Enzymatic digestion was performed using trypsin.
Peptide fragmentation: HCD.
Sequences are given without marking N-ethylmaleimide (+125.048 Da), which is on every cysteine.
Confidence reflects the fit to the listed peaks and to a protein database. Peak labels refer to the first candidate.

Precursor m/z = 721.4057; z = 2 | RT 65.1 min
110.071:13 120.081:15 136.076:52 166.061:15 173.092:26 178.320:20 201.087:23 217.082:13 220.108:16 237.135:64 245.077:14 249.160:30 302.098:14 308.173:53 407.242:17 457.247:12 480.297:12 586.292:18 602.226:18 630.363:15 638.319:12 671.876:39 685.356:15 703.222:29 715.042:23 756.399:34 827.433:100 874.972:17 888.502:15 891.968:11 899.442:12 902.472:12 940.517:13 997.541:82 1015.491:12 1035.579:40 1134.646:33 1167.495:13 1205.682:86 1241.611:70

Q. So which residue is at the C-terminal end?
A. K (lysine).

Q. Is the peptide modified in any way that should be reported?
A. No.

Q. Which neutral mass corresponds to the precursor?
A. 1440.797 Da, where the mass equals 2 times (m/z − 1.00728).

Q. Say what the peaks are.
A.
- 888.50: y8+
- 1035.58: y9+ +F
- 1134.65: y10+ +V
- 1205.68: y11+ +A
- 671.88: y12++ +H
- 237.14: b2+ +VH
- 308.17: b3+ +A
- 407.24: b4+ +V
- 899.44: b8+
- 110.07: immonium H
- 120.08: immonium F

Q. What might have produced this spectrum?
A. VHAVFTEDLLVAK (99%)
Probably mixed in: AEDEGIAAVEYFK, charge 2, m/z 721.35; its peaks: b2+ 201.09, y3+ 457.25, y4+ 586.29, y5+ 685.36, y6+ 756.40, y7+ 827.43, y8+ 940.52, y9+ 997.54, y11+ 1241.61